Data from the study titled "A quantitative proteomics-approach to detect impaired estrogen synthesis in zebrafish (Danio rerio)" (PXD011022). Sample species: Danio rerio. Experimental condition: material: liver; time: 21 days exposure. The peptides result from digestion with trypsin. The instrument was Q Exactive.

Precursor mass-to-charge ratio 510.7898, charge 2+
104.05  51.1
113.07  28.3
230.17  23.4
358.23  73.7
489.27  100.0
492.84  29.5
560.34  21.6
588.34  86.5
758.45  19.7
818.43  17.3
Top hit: (tmt)-QMVIGML
Assignment confidence: very likely, 95%
Modified residues: a TMT 6/10/11-plex tag on the N-terminus | Molecular formula: C42[13C]4H82N9[15N]O11S2 | Calculated monoisotopic mass: 1019.5710 Da | Cleavages seen: 4 of 6 | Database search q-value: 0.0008 | Protein match: Peroxisomal bifunctional enzyme (ehhadh, Q6NYL3) | Organism: Danio rerio | Observed mass: 1019.565 Da
Peak assignments: 104.05 = imm(M); 230.17 = cleaved tag; 358.23 = b1; 489.27 = b2; 560.34 = a3; 588.34 = b3; 758.45 = b5